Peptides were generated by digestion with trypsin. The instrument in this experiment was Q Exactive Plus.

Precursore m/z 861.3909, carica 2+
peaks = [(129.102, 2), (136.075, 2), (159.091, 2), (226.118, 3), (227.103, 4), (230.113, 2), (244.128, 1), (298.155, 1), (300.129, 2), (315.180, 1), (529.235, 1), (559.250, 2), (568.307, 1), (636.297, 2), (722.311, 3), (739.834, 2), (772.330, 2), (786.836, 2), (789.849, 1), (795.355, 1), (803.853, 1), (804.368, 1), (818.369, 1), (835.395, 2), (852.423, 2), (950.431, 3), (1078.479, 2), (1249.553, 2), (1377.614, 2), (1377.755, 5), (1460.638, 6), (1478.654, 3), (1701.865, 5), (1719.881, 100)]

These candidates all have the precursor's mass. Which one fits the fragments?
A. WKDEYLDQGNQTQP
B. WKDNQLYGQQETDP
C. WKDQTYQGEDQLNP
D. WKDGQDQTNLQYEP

Chosen: A (WKDEYLDQGNQTQP). The b and y ions that match come to 12 for A, 2 for B, 4 for C and 2 for D.

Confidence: very high, 99%
Annotation: y2 (244.128); b2 (315.180); b4 (559.250); b5 (722.311); b6 (835.395); b7 (950.431); b8 (1078.479); b10 (1249.553); b11 (1377.614); b12 (1478.654); b12^2 (739.834); b13^2 (803.853); y2-18 (226.118); y2-17 (227.103); b2-17 (298.155); b6-17 (818.369); b12-18 (1460.638); b13-17^2 (795.355); int QGN (300.129); immonium Y (136.075); immonium W (159.091)